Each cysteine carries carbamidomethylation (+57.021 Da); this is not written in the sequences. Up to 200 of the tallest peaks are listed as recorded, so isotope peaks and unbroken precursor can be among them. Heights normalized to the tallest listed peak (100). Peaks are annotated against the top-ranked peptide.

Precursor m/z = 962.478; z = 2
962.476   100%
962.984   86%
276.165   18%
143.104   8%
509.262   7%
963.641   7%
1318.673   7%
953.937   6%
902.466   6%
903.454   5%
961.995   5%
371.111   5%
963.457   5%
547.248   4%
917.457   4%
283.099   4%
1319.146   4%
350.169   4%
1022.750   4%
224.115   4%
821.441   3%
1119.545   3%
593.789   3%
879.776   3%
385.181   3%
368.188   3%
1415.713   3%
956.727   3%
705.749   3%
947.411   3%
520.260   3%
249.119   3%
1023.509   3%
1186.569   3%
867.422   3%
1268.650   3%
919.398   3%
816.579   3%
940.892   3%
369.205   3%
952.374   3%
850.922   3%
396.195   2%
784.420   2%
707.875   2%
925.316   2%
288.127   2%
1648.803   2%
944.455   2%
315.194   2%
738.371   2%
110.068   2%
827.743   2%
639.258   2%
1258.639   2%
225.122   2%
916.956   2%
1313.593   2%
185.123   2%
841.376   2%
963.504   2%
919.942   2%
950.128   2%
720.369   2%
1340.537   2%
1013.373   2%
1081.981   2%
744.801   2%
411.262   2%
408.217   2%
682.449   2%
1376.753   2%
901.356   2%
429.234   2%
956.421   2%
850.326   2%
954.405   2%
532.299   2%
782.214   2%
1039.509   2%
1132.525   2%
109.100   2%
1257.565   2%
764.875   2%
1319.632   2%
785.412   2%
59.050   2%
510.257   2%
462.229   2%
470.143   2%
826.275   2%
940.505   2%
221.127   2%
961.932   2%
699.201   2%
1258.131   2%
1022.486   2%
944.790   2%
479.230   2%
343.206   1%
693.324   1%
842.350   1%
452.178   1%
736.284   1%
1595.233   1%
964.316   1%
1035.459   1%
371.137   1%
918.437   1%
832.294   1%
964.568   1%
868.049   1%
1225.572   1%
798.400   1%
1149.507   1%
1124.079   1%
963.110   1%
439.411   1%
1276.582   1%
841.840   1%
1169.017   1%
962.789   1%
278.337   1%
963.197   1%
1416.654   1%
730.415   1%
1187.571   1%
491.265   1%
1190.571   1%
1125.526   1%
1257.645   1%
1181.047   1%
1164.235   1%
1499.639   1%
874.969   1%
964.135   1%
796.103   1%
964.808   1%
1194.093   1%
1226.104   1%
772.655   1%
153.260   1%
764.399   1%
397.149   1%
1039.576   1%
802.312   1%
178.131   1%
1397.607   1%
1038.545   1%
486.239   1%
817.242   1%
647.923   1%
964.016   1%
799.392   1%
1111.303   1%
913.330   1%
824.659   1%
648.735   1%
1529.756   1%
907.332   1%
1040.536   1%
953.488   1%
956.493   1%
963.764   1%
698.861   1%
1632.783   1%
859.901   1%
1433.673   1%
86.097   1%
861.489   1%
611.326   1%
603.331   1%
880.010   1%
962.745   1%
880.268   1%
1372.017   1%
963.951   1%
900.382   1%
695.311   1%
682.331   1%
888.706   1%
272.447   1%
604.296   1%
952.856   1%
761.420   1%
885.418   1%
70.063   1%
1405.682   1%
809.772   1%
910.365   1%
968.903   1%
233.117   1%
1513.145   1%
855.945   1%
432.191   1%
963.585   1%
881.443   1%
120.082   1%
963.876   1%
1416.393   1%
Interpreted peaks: 276.165 y2+, 462.229 y4+, 902.466 y8+, 1039.509 y9+, 520.260 y9++, 1186.569 y10+, 593.789 y10++, 1415.713 y13+, 764.875 y14++, 821.441 y15++, 283.099 b3+, 396.195 b4+, 509.262 b5+, 738.371 b8+, 1022.486 b10+, 1119.545 b11+, 1648.803 b16+, 885.418 y8-NH3+, 491.265 b5-H2O+, 720.369 b8-H2O+, 867.422 b9-H2O+, 368.188 a4+, 953.488 p-H2O++, 962.476 p++, 70.063 imm. P, 86.097 imm. L/I, 110.068 imm. H, 120.082 imm. F, 962.984 p++ iso1, 1187.571 y10+ iso1
Shortlist: {"[Gln->pyro-Glu]-QGNLLGTAFHPELTADTR": "99%"}
Modifications: cyclisation to pyroglutamate on the N-terminus
Elemental formula: C84H130N24O28
Theoretical neutral mass: 1922.9486 Da
Share of listed intensity explained: 48%
Bonds covered: 9 of 17
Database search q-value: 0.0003
Stretches of unproven order: Q1-N3, G6-A8, E12-T14, A15-D16, T17-R18

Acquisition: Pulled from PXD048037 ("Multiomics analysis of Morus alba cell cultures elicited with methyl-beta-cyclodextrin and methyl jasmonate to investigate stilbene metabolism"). The specimen is from Morus alba. Sample details: material: suspension culture cells; extract: total protein, phenol extraction, tryptic digest. enzyme=trypsin. Spectra were recorded on 6550 iFunnel Q-TOF LC/MS using CID fragmentation.